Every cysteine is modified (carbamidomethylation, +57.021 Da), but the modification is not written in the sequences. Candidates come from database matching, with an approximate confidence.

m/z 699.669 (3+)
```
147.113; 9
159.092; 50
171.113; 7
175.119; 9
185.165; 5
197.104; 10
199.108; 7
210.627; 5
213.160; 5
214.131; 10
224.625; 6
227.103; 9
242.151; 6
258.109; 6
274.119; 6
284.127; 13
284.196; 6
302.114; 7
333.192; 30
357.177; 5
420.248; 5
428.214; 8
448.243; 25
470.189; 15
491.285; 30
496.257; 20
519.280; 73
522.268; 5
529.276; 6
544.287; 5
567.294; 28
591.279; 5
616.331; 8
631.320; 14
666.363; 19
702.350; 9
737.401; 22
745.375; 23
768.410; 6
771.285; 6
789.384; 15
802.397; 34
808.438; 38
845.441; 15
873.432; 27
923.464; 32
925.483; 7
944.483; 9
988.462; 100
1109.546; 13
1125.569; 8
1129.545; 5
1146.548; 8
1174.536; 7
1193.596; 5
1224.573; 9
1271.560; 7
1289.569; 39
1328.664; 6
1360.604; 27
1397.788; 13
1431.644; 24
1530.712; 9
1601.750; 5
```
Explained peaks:
y1+ +K 147.11
y2+ +W 333.19
y3+ +Y 496.26
y4+ +A 567.29
y5+ +V 666.36
y6+ +A 737.40
y7+ +A 808.44
y8+ +D 923.46
y9+ +W 1109.55
y10+ +D 1224.57
b2+ +GR 214.13
b4+ +PH 448.24
b4++ 224.63
b5+ +A 519.28
b6+ +P 616.33
b7+ +E 745.38
b8+ +G 802.40
b9+ +A 873.43
b10+ +D 988.46
b11+ +W 1174.54
b12+ +D 1289.57
b13+ +A 1360.60
b14+ +A 1431.64
b15+ +V 1530.71
b16+ +A 1601.75
b2-NH3+ 197.10
b9-H2O++ 428.21
b12-H2O+ 1271.56
a4+ 420.25
a5+ 491.29
a9+ 845.44
a11+ 1146.55
int AV 171.11
int PE-CO 199.11
int PE 227.10
int AAV 242.15
int EGA 258.11
int DW-CO 274.12
int PEG 284.13
int DW 302.11
int DAAV 357.18
int PEGAD 470.19
imm W 159.09
Peptide candidates:
1) GRPHAPEGADWDAAVAYWK, 99%
PTMs: none; Chemical formula: C96H133N27O27; Calculated monoisotopic mass: 2095.9864 Da; Explained intensity: 85%; Neutral mass: 2095.985 Da; Residues the ladder does not order: G1-R2, P3-H4

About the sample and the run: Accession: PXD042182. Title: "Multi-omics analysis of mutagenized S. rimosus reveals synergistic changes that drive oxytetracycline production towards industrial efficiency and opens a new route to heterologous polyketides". The sample was sourced from Streptomyces rimosus subsp. rimosus. enzyme=trypsin. Acquisition instrument: Q Exactive HF. Note that fragments of known charge are reported as if singly charged.